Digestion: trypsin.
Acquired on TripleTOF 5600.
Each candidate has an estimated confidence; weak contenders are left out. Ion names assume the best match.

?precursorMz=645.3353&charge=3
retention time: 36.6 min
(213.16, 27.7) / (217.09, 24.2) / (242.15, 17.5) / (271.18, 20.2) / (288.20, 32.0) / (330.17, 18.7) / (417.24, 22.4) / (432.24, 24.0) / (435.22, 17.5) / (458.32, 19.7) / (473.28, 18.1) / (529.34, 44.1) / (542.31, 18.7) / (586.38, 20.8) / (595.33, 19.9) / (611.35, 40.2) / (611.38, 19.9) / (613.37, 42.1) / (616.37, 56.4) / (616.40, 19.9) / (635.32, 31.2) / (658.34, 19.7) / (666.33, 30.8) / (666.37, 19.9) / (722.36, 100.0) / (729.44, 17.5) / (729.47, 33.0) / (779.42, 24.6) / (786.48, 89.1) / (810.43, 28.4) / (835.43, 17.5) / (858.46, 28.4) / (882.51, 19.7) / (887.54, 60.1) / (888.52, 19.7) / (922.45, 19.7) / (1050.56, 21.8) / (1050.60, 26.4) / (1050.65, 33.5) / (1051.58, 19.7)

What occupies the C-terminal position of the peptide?
Arginine, R.

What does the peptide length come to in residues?
It contains 18 residues.

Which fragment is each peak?
* 288.20 = y2
* 417.24 = y3
* 635.32 = y5
* 722.36 = y6
* 835.43 = y7
* 922.45 = y8
* 1050.56 = y9
* 213.16 = b2
* 542.31 = b5
* 271.18 = y2-NH3
* 658.34 = y6-CH4SO
* 858.46 = y8-CH4SO
* 330.17 = internal LSE

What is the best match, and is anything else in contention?
VLSELGVDAQSLSAM[Oxidation]EIR - secure

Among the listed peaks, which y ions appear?
y2, y3, y5, y6, y7, y8 and y9.

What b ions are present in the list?
b2 and b5.

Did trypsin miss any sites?
The peptide contains none.